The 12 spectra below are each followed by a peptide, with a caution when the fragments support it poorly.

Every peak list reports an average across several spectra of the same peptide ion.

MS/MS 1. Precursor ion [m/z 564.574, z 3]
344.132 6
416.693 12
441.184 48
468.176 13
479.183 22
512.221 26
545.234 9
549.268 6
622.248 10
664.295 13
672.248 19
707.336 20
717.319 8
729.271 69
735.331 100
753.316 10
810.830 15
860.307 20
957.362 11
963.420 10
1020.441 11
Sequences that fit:
1. AN(deam)SGHPGLPMGC(cam)APMGH, almost certain, 99%
Explained intensity: 94%
Assignments: 344.132 = y3, 416.693 = b9++, 441.184 = y4, 468.176 = b5, 479.183 = y9++, 512.221 = y5, 622.248 = b7, 672.248 = y6, 707.336 = a8, 717.319 = b8-H2O, 729.271 = y7, 735.331 = b8, 753.316 = y15++, 810.830 = y16++, 860.307 = y8, 957.362 = y9, 963.420 = b10, 1020.441 = b11

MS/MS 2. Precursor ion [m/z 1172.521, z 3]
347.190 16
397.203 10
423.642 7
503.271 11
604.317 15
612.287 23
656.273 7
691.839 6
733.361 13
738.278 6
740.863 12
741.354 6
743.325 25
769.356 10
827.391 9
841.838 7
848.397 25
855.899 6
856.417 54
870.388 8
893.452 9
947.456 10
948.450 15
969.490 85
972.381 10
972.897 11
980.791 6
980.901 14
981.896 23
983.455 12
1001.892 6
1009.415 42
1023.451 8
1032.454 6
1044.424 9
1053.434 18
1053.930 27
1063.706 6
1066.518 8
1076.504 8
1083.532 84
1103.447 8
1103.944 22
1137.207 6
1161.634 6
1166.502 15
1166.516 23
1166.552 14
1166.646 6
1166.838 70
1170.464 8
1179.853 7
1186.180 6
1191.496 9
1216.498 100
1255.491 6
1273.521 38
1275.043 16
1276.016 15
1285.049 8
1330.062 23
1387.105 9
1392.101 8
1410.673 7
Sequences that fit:
1. APDLSQMILNPETSGPGQEDN(deam)DEEVDETGVEAK, about even, 60%
2. APDLSQMILN(deam)PETSGPGQEDNDEEVDETGVEAK, less likely, 20%
3. APDLSQMILNPETSGPGQ(deam)EDNDEEVDETGVEAK, less likely, 10%
Too few site-determining ions to place the modification firmly.
Assignments for the first candidate: 347.190 = y3, 397.203 = b4, 503.271 = y5, 604.317 = y6, 612.287 = b6, 733.361 = y7, 743.325 = b7, 848.397 = y8, 856.417 = b8, 947.456 = y9, 969.490 = b9, 972.381 = y18-H2O++, 972.897 = y18-NH3++, 1044.424 = y20-H2O++, 1053.434 = y20++, 1053.930 = y20++ M+1, 1066.518 = b10-NH3, 1076.504 = y10, 1083.532 = b10, 1103.944 = y21++, 1166.516 = prec-H2O+++, 1166.838 = prec-NH3+++, 1387.105 = y26++, 1410.673 = b13

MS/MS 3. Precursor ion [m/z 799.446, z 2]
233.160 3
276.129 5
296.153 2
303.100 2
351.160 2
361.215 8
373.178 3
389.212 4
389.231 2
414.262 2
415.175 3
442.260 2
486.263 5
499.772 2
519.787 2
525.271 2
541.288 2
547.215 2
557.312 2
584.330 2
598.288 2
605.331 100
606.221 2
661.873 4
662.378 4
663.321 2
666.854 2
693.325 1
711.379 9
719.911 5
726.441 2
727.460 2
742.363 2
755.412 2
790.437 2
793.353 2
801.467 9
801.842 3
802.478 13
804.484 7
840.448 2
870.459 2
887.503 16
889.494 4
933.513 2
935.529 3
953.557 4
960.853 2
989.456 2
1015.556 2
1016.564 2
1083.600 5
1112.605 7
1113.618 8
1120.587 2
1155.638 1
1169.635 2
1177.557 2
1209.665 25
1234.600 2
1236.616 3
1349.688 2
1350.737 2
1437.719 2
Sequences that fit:
1. AGFIPPQPGFLNALR, highly likely, 90%
Explained intensity: 63%
Assignments: 276.129 = b3, 361.215 = a4, 389.212 = b4, 486.263 = b5, 499.772 = y9-NH3++, 605.331 = y11++, 661.873 = y12++, 662.378 = y12++ M+1, 711.379 = b7, 755.412 = y14-NH3++, 790.437 = y7, 870.459 = y8-NH3, 887.503 = y8, 1015.556 = y9, 1016.564 = y9 M+1, 1112.605 = y10, 1113.618 = y10 M+1, 1209.665 = y11

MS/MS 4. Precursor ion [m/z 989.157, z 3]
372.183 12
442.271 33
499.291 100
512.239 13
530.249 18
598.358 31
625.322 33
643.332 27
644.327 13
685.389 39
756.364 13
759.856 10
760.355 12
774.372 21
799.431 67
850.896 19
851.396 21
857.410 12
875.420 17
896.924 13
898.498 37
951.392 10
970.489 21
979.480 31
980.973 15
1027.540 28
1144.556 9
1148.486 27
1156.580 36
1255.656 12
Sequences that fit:
1. AAASAGTIMTLSSWSTSSVEEVNSVGPGIR, highly likely, 90%
Explained intensity: 79%
Assignments: 372.183 = b5, 442.271 = y4, 499.291 = y5, 512.239 = b7-H2O, 530.249 = b7, 598.358 = y6, 625.322 = b8-H2O, 643.332 = b8, 644.327 = b8 M+1, 685.389 = y7, 756.364 = b9-H2O, 774.372 = b9, 799.431 = y8, 857.410 = b10-H2O, 875.420 = b10, 898.498 = y9, 970.489 = b11-H2O, 1027.540 = y10, 1144.556 = b13-H2O, 1156.580 = y11, 1255.656 = y12

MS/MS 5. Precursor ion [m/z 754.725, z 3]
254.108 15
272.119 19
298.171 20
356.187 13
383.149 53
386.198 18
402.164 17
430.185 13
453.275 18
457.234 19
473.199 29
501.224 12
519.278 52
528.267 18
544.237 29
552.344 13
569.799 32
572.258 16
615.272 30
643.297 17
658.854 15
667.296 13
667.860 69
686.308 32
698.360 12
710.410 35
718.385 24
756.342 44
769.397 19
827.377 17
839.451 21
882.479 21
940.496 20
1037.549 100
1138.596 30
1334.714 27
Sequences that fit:
1. (ac)-AASEAAAAAATPVTPTEGTVIAIH, highly likely, 90%
Explained intensity: 67%
Assignments: 254.108 = b3-H2O, 272.119 = b3, 298.171 = internal-TPV, 383.149 = b4-H2O, 453.275 = y4, 519.278 = y10++, 552.344 = y5, 569.799 = y11++, 658.854 = y13-H2O++, 667.296 = b8-H2O, 667.860 = y13++, 710.410 = y7, 718.385 = y14++, 756.342 = b9, 827.377 = b10, 839.451 = y8, 940.496 = y9, 1037.549 = y10, 1138.596 = y11, 1334.714 = y13

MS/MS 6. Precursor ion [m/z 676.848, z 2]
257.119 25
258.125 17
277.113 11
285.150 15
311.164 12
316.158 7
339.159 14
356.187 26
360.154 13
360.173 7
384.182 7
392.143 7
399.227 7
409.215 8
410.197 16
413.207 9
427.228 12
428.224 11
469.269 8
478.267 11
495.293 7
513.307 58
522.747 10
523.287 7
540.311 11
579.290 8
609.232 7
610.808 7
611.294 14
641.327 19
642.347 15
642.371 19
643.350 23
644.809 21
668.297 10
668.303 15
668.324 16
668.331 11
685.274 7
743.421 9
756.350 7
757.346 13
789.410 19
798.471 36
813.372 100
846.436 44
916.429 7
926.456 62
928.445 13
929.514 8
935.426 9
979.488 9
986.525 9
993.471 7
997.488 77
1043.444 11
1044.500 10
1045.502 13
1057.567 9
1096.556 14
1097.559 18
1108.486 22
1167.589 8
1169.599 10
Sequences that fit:
1. ANAVAIGN(deam)YLMSK, almost certain, 98%
Explained intensity: 45%
Assignments: 257.119 = b3, 285.150 = internal-NAV, 339.159 = b4-NH3, 356.187 = b4, 399.227 = a5, 409.215 = b5-H2O, 410.197 = b5-NH3, 427.228 = b5, 478.267 = y4, 523.287 = b6-NH3, 540.311 = b6, 641.327 = y5, 668.331 = prec-NH3++, 756.350 = y6, 813.372 = y7, 926.456 = y8, 979.488 = y9-H2O, 997.488 = y9, 1096.556 = y10, 1097.559 = y10 M+1, 1167.589 = y11

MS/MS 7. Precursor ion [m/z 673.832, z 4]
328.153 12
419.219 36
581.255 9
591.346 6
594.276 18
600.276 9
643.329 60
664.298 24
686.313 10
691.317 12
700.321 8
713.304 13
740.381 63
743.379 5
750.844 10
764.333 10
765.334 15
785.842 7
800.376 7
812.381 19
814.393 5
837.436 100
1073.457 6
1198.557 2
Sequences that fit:
1. AQQEQQVKEEEAEAASVPPPQAAEK, highly likely, 90%
Explained intensity: 79%
Assignments: 328.153 = b3, 419.219 = y8++, 594.276 = internal-PPQAAE, 643.329 = y6, 664.298 = b11++, 691.317 = b12-NH3++, 713.304 = b6, 740.381 = y7, 764.333 = b13++, 812.381 = b7, 837.436 = y8, 1198.557 = b10

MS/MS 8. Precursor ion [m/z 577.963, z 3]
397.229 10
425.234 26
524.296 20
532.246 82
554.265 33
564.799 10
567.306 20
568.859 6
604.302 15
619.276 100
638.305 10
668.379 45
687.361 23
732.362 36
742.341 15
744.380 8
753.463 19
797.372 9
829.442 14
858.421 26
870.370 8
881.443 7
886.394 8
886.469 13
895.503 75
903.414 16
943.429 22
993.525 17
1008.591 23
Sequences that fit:
1. AAPVEVVYGNISPEMR, highly likely, 90%
Explained intensity: 50%
Assignments: 425.234 = internal-PVEV, 524.296 = internal-PVEVV, 532.246 = y4, 567.306 = b6, 619.276 = y5, 687.361 = internal-PVEVVY, 732.362 = y6, 829.442 = b8, 886.394 = y8-NH3, 886.469 = b9, 903.414 = y8

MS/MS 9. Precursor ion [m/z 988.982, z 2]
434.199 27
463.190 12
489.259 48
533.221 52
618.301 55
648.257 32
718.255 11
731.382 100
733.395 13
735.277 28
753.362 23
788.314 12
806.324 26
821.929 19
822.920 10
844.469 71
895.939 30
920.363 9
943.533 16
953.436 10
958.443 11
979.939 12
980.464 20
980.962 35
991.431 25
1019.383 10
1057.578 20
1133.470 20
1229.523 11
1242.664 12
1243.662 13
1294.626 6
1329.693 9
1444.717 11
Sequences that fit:
1. ADQFADSANNVIIEEVNK, almost certain, 99%
Explained intensity: 81%
Assignments: 489.259 = y4, 533.221 = b5, 618.301 = y5, 648.257 = b6, 718.255 = b7-NH3, 731.382 = y6, 735.277 = b7, 788.314 = b8-H2O, 806.324 = b8, 822.920 = y15-H2O++, 844.469 = y7, 895.939 = y16++, 920.363 = b9, 943.533 = y8, 953.436 = y17++, 980.464 = prec-NH3++, 980.962 = prec-NH3++ M+1, 1057.578 = y9, 1133.470 = b11, 1229.523 = b12-NH3, 1242.664 = y11, 1243.662 = y11 M+1, 1329.693 = y12, 1444.717 = y13

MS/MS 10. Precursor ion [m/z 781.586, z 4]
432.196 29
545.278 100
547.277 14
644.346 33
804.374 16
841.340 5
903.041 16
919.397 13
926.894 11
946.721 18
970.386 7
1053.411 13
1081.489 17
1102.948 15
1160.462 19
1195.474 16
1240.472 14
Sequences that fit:
1. DGLMATHDEETANYFHGTDVN(deam)C(cam)VLC(cam)PR, highly likely, 90%
Explained intensity: 87%
Assignments: 432.196 = y3, 545.278 = y4, 644.346 = y5, 804.374 = y6, 841.340 = b8, 903.041 = y23+++, 919.397 = y7, 926.894 = y15++, 946.721 = y24+++, 970.386 = b9, 1053.411 = b19++, 1102.948 = b20++, 1160.462 = b21++, 1240.472 = b22++

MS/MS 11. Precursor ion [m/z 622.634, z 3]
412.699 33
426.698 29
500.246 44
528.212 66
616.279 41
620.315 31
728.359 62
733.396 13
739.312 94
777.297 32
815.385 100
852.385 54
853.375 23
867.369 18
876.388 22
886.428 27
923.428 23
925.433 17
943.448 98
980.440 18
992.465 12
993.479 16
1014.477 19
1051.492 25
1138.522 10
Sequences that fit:
1. DFHQPNLAGASIDNGGPR, highly likely, 90%
Explained intensity: 76%
Assignments: 426.698 = b7++, 500.246 = y5, 528.212 = b4, 728.359 = y7, 739.312 = b6, 815.385 = y8, 852.385 = b7, 853.375 = b7 M+1, 886.428 = y9, 923.428 = b8, 925.433 = y10-H2O, 943.448 = y10, 980.440 = b9, 1014.477 = y11, 1051.492 = b10, 1138.522 = b11

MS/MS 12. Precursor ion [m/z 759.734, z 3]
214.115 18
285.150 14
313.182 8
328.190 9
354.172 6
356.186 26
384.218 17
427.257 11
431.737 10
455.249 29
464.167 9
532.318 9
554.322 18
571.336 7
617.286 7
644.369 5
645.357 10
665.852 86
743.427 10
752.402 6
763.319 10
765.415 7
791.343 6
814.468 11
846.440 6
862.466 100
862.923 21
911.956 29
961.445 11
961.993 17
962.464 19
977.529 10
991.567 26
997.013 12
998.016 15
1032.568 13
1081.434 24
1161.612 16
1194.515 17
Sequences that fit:
1. AAAAAVVSNFDVEAVPGHVVEPK, highly likely, 90%
Explained intensity: 43%
Assignments: 214.115 = b3, 285.150 = b4, 313.182 = internal-AAAV, 328.190 = a5, 356.186 = b5, 431.737 = y8++, 464.167 = internal-SNFD, 554.322 = b7, 571.336 = y5, 765.415 = y7, 862.466 = y8, 911.956 = y17++, 997.013 = y19++, 1032.568 = y10, 1161.612 = y11

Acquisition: Sample: Zea mays. Fragmentation mode: CID.